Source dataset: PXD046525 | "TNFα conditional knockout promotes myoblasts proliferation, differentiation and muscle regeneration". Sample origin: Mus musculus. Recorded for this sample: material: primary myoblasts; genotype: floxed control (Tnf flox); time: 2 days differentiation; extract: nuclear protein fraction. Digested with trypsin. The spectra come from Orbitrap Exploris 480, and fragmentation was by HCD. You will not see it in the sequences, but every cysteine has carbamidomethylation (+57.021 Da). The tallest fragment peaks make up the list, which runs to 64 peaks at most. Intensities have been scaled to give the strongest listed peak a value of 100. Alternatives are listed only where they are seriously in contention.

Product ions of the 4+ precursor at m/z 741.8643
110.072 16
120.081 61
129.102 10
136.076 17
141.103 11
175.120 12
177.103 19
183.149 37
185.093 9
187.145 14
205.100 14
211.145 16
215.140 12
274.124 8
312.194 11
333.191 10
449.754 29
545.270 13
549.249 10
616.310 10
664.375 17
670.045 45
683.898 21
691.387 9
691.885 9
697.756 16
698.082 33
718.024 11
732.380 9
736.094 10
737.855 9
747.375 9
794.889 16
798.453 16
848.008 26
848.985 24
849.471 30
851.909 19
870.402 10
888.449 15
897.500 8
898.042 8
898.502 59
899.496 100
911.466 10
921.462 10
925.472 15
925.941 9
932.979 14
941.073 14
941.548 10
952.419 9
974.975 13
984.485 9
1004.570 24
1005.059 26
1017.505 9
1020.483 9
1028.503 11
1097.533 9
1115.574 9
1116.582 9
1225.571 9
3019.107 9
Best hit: GFFTQHAVQVFNSYIQCHLAAPDGTR
Match probability: 90%
Monoisotopic mass: 2963.4137 Da; Error: +4.9 ppm; Backbone bonds with an ion: 12 of 25; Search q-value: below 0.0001; Taxon: Mus musculus; Observed mass: 2963.428 Da
Fragment annotation: {"imm F": 120.081, "a2": 177.103, "y15++": 851.909, "imm Y": 136.076, "y14++": 794.889, "imm H": 110.072, "b16-H2O++": 925.472, "b8": 888.449, "b2": 205.100, "y5": 545.270, "y17++": 974.975, "y1": 175.120, "y6": 616.310, "y3": 333.191, "b10 isotope": 1116.582, "b16-NH3++": 925.941, "y10": 1097.533, "y11": 1225.571, "b10": 1115.574}